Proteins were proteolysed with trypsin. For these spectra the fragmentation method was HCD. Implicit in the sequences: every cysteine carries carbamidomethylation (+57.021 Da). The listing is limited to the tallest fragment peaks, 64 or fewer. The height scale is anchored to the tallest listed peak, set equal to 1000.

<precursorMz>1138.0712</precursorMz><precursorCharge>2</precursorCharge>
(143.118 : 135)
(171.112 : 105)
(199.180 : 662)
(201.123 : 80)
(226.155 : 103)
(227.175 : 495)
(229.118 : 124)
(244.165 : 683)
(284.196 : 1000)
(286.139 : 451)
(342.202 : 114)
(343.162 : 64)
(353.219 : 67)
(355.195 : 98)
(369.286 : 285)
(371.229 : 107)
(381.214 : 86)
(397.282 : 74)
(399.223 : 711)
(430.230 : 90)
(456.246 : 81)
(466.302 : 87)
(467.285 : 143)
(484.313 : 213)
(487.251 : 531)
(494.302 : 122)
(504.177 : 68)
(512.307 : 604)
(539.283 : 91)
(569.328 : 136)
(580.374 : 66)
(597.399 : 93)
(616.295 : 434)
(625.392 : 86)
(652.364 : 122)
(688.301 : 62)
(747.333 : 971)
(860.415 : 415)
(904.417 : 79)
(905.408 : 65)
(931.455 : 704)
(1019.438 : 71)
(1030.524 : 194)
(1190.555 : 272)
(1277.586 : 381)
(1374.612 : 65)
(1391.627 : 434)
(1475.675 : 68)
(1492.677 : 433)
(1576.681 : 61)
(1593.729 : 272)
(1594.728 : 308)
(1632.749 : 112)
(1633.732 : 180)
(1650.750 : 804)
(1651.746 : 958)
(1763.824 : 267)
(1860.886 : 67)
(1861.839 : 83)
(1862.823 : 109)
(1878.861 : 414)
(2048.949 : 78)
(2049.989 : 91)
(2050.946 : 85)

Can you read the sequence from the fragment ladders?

A neutral mass of 2274.128 Da follows from the precursor at m/z 1138.0712 with charge 2+.

y series from the C-terminal end, starting value H2O + H+ (19.018):
y2 244.165: +225.147 = a gap that fits K + P (order open)
y ion 430.230: +186.065 = a gap that fits W, or A + D, or E + G (order open)
y ion 487.251: +57.021 = G
y ion 616.295: +129.044 = E
y ion 747.333: +131.038 = M
y ion 860.415: +113.082 = L/I
y ion 931.455: +71.040 = A
y ion 1030.524: +99.069 = V
y ion 1190.555: +160.031 = C(+57.02)
y ion 1277.586: +87.031 = S
y ion 1391.627: +114.041 = N
y ion 1492.677: +101.050 = T
y ion 1593.729: +101.052 = T
y ion 1650.750: +57.021 = G
y ion 1763.824: +113.074 = L/I
y ion 1878.861: +115.037 = D
y ion 2048.949: +170.088 = a gap that fits A + V, or G + L/I (order open)
From the end of the y ladder to the whole peptide (MH+): 226.19 = tentatively L/I + L/I

b-ion series, N-terminus onward, starting at 1.007 (a proton):
b2 227.175: +226.168 = tentatively L/I + L/I
b3 284.196: +57.021 = G
b4 397.282: +113.086 = L/I
b5 512.307: +115.025 = D
b6 625.392: +113.085 = L/I

Sequence with mass gaps: [226.168 Da]GLDLGTTNSCVALMEG[186.065 Da][225.147 Da]. L stands for leucine or isoleucine, which have the same mass.

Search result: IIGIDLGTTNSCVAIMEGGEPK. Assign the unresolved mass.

II accounts for the 226.168 gap (calc. 226.168).
GE accounts for the 186.065 gap (calc. 186.064).
PK accounts for the 225.147 gap (calc. 225.148).
Calculated mass 2274.124 Da; observed 2274.128 Da.

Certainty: 99%
Peak assignments: 143.118 is int IG-CO, 171.112 is int IG, 199.180 is a2+, 201.123 is int ID-CO, 226.155 is y2-H2O+, 227.175 is b2+, 229.118 is int ID, 244.165 is y2+, 284.196 is b3+, 286.139 is int GID, 342.202 is int IDL, 355.195 is y3-H2O+, 369.286 is a4+, 397.282 is b4+, 399.223 is int IGID, 430.230 is y4+, 484.313 is a5+, 487.251 is y5+, 494.302 is b5-H2O+, 512.307 is b5+, 597.399 is a6+, 616.295 is y6+, 625.392 is b6+, 747.333 is y7+, 860.415 is y8+, 931.455 is y9+, 1030.524 is y10+, 1190.555 is y11+, 1277.586 is y12+, 1374.612 is y13-NH3+, 1391.627 is y13+, 1492.677 is y14+, 1593.729 is y15+, 1594.728 is y15+ isotope, 1632.749 is y16-H2O+, 1633.732 is y16-NH3+, 1650.750 is y16+, 1651.746 is y16+ isotope, 1763.824 is y17+, 1861.839 is y18-NH3+, 1878.861 is y18+, 2048.949 is y20+